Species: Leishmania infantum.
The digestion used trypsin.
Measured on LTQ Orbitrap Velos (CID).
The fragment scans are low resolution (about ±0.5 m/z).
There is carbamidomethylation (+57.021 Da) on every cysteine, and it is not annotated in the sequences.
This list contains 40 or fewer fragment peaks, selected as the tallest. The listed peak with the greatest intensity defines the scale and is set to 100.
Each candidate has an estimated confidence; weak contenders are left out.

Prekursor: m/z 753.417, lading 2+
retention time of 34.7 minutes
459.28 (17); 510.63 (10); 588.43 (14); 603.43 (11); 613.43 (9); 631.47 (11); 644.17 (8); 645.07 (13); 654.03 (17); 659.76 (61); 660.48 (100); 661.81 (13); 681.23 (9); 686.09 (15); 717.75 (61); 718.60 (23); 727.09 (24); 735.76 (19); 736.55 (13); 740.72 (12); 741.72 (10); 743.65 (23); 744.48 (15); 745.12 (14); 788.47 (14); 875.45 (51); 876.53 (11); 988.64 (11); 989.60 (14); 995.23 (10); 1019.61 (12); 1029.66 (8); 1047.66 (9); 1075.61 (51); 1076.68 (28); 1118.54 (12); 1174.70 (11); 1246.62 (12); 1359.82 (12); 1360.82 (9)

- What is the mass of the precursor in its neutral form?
  The calculation (m/z − 1.00728) × 2 returns 1504.819 Da.

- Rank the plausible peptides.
  FALVSLSEAEAQIK [firm, 99%]

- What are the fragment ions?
  459.28,y4
588.43,y5
603.43,a6
613.43,b6-H2O
631.47,b6
644.17,y12++
659.76,y6
788.47,y7
875.45,y8
876.53,y8 isotope
988.64,y9
1019.61,a10
1029.66,b10-H2O
1047.66,b10
1075.61,y10
1076.68,y10 isotope
1118.54,b11
1174.70,y11
1246.62,b12
1359.82,b13
1360.82,b13 isotope